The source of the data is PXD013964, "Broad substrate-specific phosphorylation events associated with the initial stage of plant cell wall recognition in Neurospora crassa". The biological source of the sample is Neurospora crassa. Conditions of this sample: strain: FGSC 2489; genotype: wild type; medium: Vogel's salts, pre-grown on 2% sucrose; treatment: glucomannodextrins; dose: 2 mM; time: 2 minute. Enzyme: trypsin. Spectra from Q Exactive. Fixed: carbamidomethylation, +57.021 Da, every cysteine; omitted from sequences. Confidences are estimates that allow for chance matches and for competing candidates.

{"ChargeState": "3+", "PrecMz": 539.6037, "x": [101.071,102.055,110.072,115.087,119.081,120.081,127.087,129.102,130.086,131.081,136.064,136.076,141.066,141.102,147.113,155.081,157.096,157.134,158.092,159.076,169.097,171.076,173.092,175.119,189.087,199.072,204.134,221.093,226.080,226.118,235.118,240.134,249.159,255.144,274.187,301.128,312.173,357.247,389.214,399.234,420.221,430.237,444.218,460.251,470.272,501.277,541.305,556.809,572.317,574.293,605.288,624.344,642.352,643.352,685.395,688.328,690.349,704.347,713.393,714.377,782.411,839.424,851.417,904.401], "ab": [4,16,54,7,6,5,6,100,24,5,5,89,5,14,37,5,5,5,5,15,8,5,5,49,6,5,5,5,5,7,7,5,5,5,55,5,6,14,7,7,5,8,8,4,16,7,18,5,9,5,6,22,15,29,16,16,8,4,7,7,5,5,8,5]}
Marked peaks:
175.119	y1 +R
274.187	y2 +V
389.214	y3 +D
460.251	y4 +A
574.293	y5 +N
399.234	b3 +RLE
470.272	b4 +A
541.305	b5 +A
642.352	b6 +T
713.393	b7 +A
158.092	y1-NH3
127.087	b2-NH3^2+
624.344	b6-H2O
782.411	b8-H2O
685.395	a7
102.055	Imm-E
Match: RLEAATASENNADVR, probability 0.99
Intensity explained: 29% | Backbone bonds with an ion: 10 of 14 | Protein match: Signal recognition particle subunit SRP72 (NCU01455, A3RNH7) | Location: 409-423 | Protein's organism: Neurospora crassa | Measured neutral mass: 1615.789 Da